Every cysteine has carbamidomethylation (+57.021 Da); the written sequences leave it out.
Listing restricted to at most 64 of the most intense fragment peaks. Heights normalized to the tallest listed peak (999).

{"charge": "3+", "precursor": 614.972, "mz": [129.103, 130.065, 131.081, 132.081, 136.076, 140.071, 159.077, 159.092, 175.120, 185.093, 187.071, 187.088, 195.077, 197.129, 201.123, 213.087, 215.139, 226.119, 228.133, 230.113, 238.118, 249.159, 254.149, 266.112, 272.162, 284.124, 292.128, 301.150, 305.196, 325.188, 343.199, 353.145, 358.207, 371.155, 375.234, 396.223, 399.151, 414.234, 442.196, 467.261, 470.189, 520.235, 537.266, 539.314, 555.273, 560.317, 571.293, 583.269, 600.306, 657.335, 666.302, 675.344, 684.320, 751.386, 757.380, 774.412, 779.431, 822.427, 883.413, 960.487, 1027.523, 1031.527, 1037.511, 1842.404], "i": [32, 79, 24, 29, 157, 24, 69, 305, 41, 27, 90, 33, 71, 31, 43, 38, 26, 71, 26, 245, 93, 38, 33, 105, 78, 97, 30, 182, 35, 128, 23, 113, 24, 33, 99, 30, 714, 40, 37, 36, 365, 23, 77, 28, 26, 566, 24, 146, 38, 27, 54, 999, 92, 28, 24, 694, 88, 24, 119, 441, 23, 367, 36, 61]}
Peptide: [-17.0265]-QTADAITQAWVDGQSLR, probability 99%
Chemical formula: C79H123N23O28 | Explained intensity: 82% | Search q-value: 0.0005 | Species: Sordaria macrospora | Measured neutral mass: 1841.894 Da
Labelled peaks: internal AD-CO at 159.08 | Imm-W at 159.09 | y1 at 175.12 | a2 at 185.09 | internal AD at 187.07 | b2-H2O at 195.08 | internal IT-H2O at 197.13 | internal SL at 201.12 | b2 at 213.09 | internal IT at 215.14 | internal TQ at 230.11 | b3-H2O at 266.11 | b3 at 284.12 | internal TQA at 301.15 | internal ITQ-H2O at 325.19 | internal ITQ at 343.20 | y3-NH3 at 358.21 | a4 at 371.16 | y3 at 375.23 | b4 at 399.15 | internal AITQ at 414.23 | a5 at 442.20 | b5 at 470.19 | y5 at 560.32 | y10-H2O++ at 571.29 | b6 at 583.27 | y6-H2O at 657.34 | b7-H2O at 666.30 | y6 at 675.34 | b7 at 684.32 | y7-NH3 at 757.38 | y7 at 774.41 | b9 at 883.41 | y8 at 960.49 | y9 at 1031.53

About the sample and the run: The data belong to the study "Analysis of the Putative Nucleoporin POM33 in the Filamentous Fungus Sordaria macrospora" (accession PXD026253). The sample originates from Sordaria macrospora. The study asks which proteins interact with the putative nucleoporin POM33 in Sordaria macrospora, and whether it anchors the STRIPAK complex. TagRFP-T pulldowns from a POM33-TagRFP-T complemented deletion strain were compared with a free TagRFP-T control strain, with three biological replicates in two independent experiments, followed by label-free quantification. The proteins were cleaved with trypsin. The mass spectrometer used for acquisition was Q Exactive HF. The software merged each recognised isotope cluster into one peak at charge 1.